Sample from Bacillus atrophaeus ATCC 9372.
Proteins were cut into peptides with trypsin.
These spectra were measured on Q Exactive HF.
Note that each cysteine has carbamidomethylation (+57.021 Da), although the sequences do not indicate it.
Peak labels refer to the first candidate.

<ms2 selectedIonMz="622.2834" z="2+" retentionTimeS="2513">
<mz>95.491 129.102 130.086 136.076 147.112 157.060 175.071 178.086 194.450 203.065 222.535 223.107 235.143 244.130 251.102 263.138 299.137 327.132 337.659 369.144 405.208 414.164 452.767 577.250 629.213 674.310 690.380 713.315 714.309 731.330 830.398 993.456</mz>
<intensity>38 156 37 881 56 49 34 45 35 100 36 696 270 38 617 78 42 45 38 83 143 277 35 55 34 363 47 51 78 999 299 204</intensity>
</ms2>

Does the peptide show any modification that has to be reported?
No, none to report.

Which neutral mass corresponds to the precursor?
The calculation (m/z − 1.00728) × 2 returns 1242.552 Da.

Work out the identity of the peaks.
129.102 [y1-H2O]; 130.086 [y1-NH3]; 136.076 [immonium Y]; 147.112 [y1]; 223.107 [a2]; 235.143 [YV-CO internal]; 251.102 [b2]; 263.138 [YV internal]; 299.137 [YY-CO internal]; 327.132 [YY internal]; 337.659 [y7(2+)]; 405.208 [y4]; 414.164 [b3]; 577.250 [y6]; 674.310 [y7]; 713.315 [y8-H2O]; 714.309 [y8-NH3]; 731.330 [y8]; 830.398 [y9]; 993.456 [y10]

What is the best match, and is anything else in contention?
  SYYVGPGDNGSK: 99%